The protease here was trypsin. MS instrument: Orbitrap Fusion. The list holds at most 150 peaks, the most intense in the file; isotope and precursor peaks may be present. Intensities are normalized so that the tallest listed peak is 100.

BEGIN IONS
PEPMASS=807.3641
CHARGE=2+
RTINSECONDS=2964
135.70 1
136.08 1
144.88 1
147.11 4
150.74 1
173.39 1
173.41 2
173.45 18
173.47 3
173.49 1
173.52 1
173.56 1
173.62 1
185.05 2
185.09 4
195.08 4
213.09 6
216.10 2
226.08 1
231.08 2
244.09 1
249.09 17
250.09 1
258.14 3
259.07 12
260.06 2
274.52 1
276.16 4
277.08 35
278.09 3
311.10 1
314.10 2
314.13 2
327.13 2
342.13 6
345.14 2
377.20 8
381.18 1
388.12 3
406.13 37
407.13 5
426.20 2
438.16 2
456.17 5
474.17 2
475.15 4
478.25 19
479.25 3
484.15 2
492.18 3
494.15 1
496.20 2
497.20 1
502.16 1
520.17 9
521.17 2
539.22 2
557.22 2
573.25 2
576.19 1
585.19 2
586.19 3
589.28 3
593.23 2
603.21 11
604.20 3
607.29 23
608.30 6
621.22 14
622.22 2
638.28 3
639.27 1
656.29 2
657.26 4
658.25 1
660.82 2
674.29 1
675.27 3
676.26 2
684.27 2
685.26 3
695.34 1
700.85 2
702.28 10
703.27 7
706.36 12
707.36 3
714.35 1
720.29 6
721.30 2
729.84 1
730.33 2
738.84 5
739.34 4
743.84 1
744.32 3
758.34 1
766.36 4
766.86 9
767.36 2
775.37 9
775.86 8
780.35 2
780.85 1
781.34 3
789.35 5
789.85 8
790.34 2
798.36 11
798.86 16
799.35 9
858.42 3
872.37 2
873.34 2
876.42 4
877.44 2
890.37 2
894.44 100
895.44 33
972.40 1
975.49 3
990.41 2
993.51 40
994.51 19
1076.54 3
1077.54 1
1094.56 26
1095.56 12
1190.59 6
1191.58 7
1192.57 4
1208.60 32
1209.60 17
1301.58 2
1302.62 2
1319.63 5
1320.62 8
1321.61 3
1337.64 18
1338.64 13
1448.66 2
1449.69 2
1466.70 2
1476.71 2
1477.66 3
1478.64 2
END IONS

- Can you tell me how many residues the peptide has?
  Its length is 14 residues.

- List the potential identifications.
  M[+15.9949]EENTVSTVETTEK (99%)

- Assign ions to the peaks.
  - y1, 147.11
- y2, 276.16
- y3, 377.20
- y4, 478.25
- y5, 607.29
- y6, 706.36
- y8, 894.44
- y9, 993.51
- y10, 1094.56
- y11, 1208.60
- y12, 1337.64
- b2, 277.08
- b3, 406.13
- b4, 520.17
- b5, 621.22
- b6, 720.29
- y2-18, 258.14
- y5-18, 589.28
- y8-18, 876.42
- y9-18, 975.49
- y10-18, 1076.54
- y11-18, 1190.59
- y11-17, 1191.58
- y12-18, 1319.63
- y12-17, 1320.62
- b2-64, 213.09
- b2-18, 259.07
- b3-64, 342.13
- b3-18, 388.12
- b4-64, 456.17
- b4-18, 502.16
- b5-64, 557.22
- b5-18, 603.21
- b6-64, 656.29
- b6-18, 702.28
- b9-17, 990.41
- a2, 249.09
- a4, 492.18
- p-64^2, 775.37
- p-18^2, 798.36
- p-17^2, 798.86
- int. NT, 216.10
- int. EN-18, 226.08
- int. EN, 244.09
- int. ENT-18, 327.13
- int. ENT, 345.14
- a2+i, 250.09
- b2+i, 278.09
- b3+i, 407.13
- y4+i, 479.25
- b4+i, 521.17
- y5+i, 608.30
- b5+i, 622.22
- y6+i, 707.36
- p-64^2+i, 775.86
- y8+i, 895.44
- y9+i, 994.51
- y10-18+i, 1077.54
- y10+i, 1095.56
- y11+i, 1209.60
- y12+i, 1338.64

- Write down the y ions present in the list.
  y1, y2, y3, y4, y5, y6, y8, y9, y10, y11 and y12.